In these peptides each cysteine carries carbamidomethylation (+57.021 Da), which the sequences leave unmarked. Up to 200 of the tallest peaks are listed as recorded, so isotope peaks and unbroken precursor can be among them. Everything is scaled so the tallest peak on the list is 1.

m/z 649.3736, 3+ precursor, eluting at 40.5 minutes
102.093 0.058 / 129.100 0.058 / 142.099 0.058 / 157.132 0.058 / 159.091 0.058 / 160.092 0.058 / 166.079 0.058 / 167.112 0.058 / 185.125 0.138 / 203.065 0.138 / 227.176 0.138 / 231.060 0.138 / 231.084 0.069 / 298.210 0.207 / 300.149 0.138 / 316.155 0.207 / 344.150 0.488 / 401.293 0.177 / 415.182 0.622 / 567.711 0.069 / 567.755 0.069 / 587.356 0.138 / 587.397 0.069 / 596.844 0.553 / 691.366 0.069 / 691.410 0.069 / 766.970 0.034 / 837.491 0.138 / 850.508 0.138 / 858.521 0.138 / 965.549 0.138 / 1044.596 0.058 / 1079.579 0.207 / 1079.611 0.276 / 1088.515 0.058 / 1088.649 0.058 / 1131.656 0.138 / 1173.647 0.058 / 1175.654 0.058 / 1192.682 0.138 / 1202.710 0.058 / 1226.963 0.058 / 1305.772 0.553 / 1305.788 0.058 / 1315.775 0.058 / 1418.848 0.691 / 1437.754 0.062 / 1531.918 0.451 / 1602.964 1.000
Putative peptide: DDIAILLINQHLADLIR
Conf.: confident, 99%
Alternative assignments: none in contention
Mass error: -0.4 ppm; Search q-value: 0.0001
Explained peaks: a2+ at 203.065 | int IL at 227.176 | b2+ at 231.060 | int IAI at 298.210 | a3+ at 316.155 | b3+ at 344.150 | y3+ at 401.293 | b4+ at 415.182 | y5+ at 587.356 | y10++ at 596.844 | y7+ at 837.491 | y15++ at 858.521 | y8+ at 965.549 | y9+ at 1079.611 | y10-NH3+ at 1175.654 | y10+ at 1192.682 | y11+ at 1305.772 | y12+ at 1418.848 | y13+ at 1531.918 | y14+ at 1602.964

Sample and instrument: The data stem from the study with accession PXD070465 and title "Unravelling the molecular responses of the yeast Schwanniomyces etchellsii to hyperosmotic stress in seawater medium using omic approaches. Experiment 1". Conditions of this sample: organism: Schwanniomyces etchellsii; strain: CECT 11406; material: yeast cells. Proteolytic enzyme: trypsin. Analysis was carried out on TripleTOF 6600+.